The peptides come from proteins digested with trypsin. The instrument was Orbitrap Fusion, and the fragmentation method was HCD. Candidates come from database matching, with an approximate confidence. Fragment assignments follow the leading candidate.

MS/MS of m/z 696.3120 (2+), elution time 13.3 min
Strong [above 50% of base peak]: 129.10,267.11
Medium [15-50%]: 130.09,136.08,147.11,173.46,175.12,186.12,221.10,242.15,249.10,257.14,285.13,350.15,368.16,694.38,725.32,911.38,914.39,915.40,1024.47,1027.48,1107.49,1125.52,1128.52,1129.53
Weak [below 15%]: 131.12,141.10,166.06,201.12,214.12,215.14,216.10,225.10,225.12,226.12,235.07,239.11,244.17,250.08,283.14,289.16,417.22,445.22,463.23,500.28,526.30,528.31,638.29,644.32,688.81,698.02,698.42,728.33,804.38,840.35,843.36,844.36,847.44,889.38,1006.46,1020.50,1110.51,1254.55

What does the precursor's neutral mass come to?
Multiplying (m/z − 1.00728) by 2 gives a neutral mass of 1390.609 Da.

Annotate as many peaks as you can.
imm. Y = 136.08, y1 = 175.12, internal TL = 215.14, a2 = 239.11, b2-18 = 249.10, b2 = 267.11, b3-18 = 350.15, b3 = 368.16, b4-18 = 463.23, y5 = 638.29, y6 = 725.32, y7 = 840.35, y8 = 911.38, y9-18 = 1006.46, y9 = 1024.47, y10 = 1125.52

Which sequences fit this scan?
EHTLADSAYNDR
Confidence in the match: 99%
Close rivals: none

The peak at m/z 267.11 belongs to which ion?
The m/z 267.11 peak is b2, meaning the first 2 residues (EH), charge 1+.